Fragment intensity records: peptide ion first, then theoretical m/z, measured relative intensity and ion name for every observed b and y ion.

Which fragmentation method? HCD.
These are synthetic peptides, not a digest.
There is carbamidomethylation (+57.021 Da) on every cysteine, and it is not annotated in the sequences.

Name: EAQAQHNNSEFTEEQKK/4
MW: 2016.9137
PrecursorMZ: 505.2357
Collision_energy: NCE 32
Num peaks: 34
147.11 175 y1
201.09 75 b2
202.14 18 y3²⁺
266.66 29 y4²⁺
275.21 168 y2
303.83 8 y7³⁺
329.15 20 b3
331.18 67 y5²⁺
381.70 375 y6²⁺
403.27 153 y3
455.24 531 y7²⁺
497.57 295 y12³⁺
519.76 89 y8²⁺
532.31 384 y4
540.25 40 y13³⁺
555.23 10 b10²⁺
563.27 142 y9²⁺
563.93 435 y14³⁺
606.62 25 y15³⁺
620.30 80 y10²⁺
630.30 26 y16³⁺
661.35 620 y5
677.32 183 y11²⁺
745.85 389 y12²⁺
762.40 999 y6
809.88 18 y13²⁺
845.40 40 y14²⁺
909.47 575 y7
980.42 14 b9
1038.51 95 y8
1109.46 15 b10
1125.54 43 y9
1239.59 13 y10
1353.63 19 y11

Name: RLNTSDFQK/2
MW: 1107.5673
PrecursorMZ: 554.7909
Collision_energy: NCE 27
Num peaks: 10
147.11 289 y1
270.19 44 b2
275.17 120 y2
417.71 48 b7²⁺
422.24 376 y3
485.28 44 b4
572.32 55 b5
687.34 999 b6
834.41 495 b7
962.47 604 b8

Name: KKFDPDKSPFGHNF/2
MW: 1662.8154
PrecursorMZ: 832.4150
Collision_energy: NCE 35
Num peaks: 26
166.09 45 y1
257.20 498 b2
280.13 179 y2
404.27 290 b3
417.19 393 y3
474.21 272 y4
519.29 999 b4
573.27 124 y10²⁺
621.28 52 y5
630.79 21 y11²⁺
692.85 253 b12²⁺
704.32 44 y12²⁺
718.33 631 y6
731.37 171 b6
749.88 150 b13²⁺
768.37 128 y13²⁺
805.36 274 y7
859.47 80 b7
933.46 175 y8
946.50 64 b8
1048.48 38 y9
1145.54 473 y10
1190.62 39 b10
1247.64 42 b11
1260.56 74 y11
1407.63 50 y12

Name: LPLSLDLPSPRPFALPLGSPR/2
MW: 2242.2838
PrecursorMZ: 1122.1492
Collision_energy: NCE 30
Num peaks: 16
175.12 24 y1
211.14 13 b2
272.17 29 y2
324.23 12 b3
359.20 11 y3
626.36 30 y6
639.37 57 b6
739.45 14 y7
746.43 70 y14²⁺
752.46 31 b7
802.97 999 y15²⁺
860.48 26 y16²⁺
1017.08 36 y19²⁺
1054.60 27 y10
1307.76 14 y12
1617.94 16 b15

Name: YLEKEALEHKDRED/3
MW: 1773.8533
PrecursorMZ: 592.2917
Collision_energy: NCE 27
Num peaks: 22
134.04 15 y1
277.15 177 b2
331.66 24 y5²⁺
400.19 287 y6²⁺
406.20 27 b3
419.19 35 y3
521.25 45 y8²⁺
534.22 95 y4
556.77 96 y9²⁺
557.28 92 b9²⁺
621.29 196 y10²⁺
662.31 152 y5
663.33 53 b5
678.84 34 b11²⁺
685.34 330 y11²⁺
734.37 30 b6
749.86 999 y12²⁺
799.37 69 y6
806.40 179 y13²⁺
847.46 22 b7
928.41 27 y7
976.50 63 b8

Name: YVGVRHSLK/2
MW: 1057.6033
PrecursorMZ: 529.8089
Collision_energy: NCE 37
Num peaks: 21
147.11 246 y1
260.20 72 y2
263.14 131 b2
320.16 58 b3
347.23 51 y3
356.70 43 b6²⁺
370.23 10 y6²⁺
398.74 94 y7²⁺
400.21 107 b7²⁺
419.23 6 b4
448.28 149 y8²⁺
456.76 15 b8²⁺
484.29 63 y4
575.33 101 b5
640.39 73 y5
712.39 53 b6
739.46 41 y6
796.48 999 y7
799.42 140 b7
895.55 198 y8
912.51 99 b8